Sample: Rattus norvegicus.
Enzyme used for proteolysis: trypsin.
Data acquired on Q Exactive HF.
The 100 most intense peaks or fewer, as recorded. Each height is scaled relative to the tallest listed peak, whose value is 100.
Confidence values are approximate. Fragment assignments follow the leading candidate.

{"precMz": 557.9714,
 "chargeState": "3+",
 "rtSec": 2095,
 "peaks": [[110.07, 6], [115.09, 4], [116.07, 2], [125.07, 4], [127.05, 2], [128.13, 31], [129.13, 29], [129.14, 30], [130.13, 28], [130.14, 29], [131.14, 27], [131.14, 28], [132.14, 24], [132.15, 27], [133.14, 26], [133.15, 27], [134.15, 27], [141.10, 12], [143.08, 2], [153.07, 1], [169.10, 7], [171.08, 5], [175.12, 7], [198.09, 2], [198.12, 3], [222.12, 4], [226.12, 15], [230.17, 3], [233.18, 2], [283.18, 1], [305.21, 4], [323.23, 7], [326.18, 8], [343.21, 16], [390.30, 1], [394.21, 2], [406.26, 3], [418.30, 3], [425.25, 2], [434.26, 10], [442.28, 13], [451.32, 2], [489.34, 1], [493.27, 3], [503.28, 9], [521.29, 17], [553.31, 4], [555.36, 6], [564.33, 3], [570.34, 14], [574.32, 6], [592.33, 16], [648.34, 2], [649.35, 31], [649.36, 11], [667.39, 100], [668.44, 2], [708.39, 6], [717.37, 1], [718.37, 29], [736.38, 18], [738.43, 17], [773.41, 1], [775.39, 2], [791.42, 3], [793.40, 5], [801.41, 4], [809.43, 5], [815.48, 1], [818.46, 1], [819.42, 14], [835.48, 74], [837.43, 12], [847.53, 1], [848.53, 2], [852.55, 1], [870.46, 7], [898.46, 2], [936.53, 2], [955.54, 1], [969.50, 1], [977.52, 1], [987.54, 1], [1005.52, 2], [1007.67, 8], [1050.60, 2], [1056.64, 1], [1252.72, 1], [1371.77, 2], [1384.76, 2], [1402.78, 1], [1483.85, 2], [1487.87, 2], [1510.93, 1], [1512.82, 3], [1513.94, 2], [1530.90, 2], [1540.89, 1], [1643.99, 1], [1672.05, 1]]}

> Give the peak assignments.
128.13 [reporter ion] | 129.13 [reporter ion] | 129.14 [reporter ion] | 130.13 [reporter ion] | 130.14 [reporter ion] | 131.14 [reporter ion] | 131.14 [reporter ion] | 132.14 [reporter ion] | 132.15 [reporter ion] | 133.14 [reporter ion] | 133.15 [reporter ion] | 134.15 [reporter ion] | 141.10 [int. PA-CO] | 169.10 [int. PA] | 175.12 [y1] | 198.12 [int. PQ-CO] | 226.12 [int. PQ] | 305.21 [whole tag] | 326.18 [y3-NH3] | 343.21 [y3] | 394.21 [int. PAPQ] | 406.26 [a1] | 425.25 [y4-NH3] | 434.26 [b1] | 442.28 [y4] | 493.27 [int. PAPQV] | 503.28 [b2-H2O] | 521.29 [b2] | 553.31 [y5-NH3] | 564.33 [a3] | 570.34 [y5] | 574.32 [b3-H2O] | 592.33 [b3] | 649.35 [b4] | 667.39 [y6] | 708.39 [a5] | 718.37 [b5-H2O] | 736.38 [b5] | 738.43 [y7] | 809.43 [a6] | 819.42 [b6-H2O] | 835.48 [y8] | 837.43 [b6] | 936.53 [y9] | 977.52 [a8] | 1005.52 [b8]

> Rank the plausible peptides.
[+304.2071]-ESAGSTPAPQVPAR 99%

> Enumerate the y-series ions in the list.
y1, y3, y4, y5, y6, y7, y8 and y9.

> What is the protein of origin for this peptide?
Neuronal tyrosine-phosphorylated phosphoinositide-3-kinase adaptor 1 (Nyap1, D3ZDP7), residues 366 to 379.

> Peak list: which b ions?
b1, b2, b3, b4, b5, b6 and b8.

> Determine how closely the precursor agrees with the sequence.
Referenced to the computed m/z of 557.9710, the error is +0.7 ppm.